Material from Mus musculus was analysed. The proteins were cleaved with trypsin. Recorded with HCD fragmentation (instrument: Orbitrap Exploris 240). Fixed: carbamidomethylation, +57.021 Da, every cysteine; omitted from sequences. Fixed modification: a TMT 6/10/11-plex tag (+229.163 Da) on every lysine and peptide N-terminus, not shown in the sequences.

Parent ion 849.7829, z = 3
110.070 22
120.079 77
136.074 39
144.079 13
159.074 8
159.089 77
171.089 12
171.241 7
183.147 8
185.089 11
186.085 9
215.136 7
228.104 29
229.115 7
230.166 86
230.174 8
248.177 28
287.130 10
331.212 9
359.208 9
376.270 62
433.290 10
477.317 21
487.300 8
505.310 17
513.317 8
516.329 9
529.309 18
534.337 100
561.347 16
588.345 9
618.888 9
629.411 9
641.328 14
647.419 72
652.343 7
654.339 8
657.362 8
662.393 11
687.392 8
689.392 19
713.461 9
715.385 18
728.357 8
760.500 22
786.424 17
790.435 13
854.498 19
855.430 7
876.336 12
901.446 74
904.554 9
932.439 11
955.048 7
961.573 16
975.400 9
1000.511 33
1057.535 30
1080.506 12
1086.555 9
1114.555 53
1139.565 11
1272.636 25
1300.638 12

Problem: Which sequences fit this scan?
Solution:
  EIGWADVGGWTGQGGSILGTK [99%]

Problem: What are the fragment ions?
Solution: 159.074 is int TG; 159.089 is immonium W; 186.085 is int GQ; 230.166 is whole tag; 287.130 is int TGQ; 331.212 is a1; 359.208 is b1; 376.270 is y1; 477.317 is y2; 516.329 is y3-H2O; 529.309 is b3; 534.337 is y3; 629.411 is y4-H2O; 647.419 is y4; 687.392 is a4; 715.385 is b4; 760.500 is y5; 786.424 is b5; 901.446 is b6; 904.554 is y7; 961.573 is y8; 1000.511 is b7; 1057.535 is b8; 1086.555 is y20-NH3++; 1114.555 is b9; 1272.636 is a10; 1300.638 is b10

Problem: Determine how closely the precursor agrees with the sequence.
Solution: By calculation the m/z is 849.7918, which means an error of -10.4 ppm.